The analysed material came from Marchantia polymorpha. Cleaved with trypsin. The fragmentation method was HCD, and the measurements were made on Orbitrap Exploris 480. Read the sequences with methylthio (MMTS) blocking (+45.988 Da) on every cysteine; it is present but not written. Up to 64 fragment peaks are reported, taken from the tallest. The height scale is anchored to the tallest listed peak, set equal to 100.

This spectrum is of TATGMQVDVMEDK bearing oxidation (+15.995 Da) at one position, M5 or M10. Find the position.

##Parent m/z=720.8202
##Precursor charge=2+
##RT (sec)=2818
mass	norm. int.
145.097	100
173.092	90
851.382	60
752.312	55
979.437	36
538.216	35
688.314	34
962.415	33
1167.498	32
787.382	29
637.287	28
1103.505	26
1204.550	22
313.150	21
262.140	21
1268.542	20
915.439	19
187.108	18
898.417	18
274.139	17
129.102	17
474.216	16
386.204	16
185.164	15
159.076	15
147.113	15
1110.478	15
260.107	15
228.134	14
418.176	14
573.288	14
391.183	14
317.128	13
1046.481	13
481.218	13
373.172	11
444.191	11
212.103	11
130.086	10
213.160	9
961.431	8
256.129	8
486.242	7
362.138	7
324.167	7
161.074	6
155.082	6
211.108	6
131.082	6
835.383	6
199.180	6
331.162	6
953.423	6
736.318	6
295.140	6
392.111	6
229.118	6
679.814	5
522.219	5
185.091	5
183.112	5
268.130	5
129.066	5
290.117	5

The modified residue is M10: TATGMQVDVM(+15.99)EDK. The fragment evidence, y6 at 752.312, y7 at 851.382 and y8 at 979.437, agrees with M10 but not with M5.

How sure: confident, 99%
Peaks accounted for: 147.113 = y1 | 262.140 = y2 | 391.183 = y3 | 538.216 = y4 | 637.287 = y5 | 752.312 = y6 | 851.382 = y7 | 979.437 = y8 | 1110.478 = y9 | 1167.498 = y10 | 1268.542 = y11 | 173.092 = b2 | 274.139 = b3 | 331.162 = b4 | 129.102 = y1-18 | 130.086 = y1-17 | 373.172 = y3-18 | 474.216 = y4-64 | 573.288 = y5-64 | 688.314 = y6-64 | 787.382 = y7-64 | 915.439 = y8-64 | 961.431 = y8-18 | 962.415 = y8-17 | 481.218 = y8-18^2 | 1046.481 = y9-64 | 1103.505 = y10-64 | 1204.550 = y11-64 | 155.082 = b2-18 | 256.129 = b3-18 | 313.150 = b4-18 | 444.191 = b5-18 | 145.097 = a2 | 131.082 = TG-28 internal | 159.076 = TG internal | 228.134 = QV internal | 260.107 = MQ internal | 290.117 = TGM internal | 317.128 = GMQ internal | 362.138 = DVM(+15.99) internal | 392.111 = M(+15.99)ED internal | 418.176 = TGMQ internal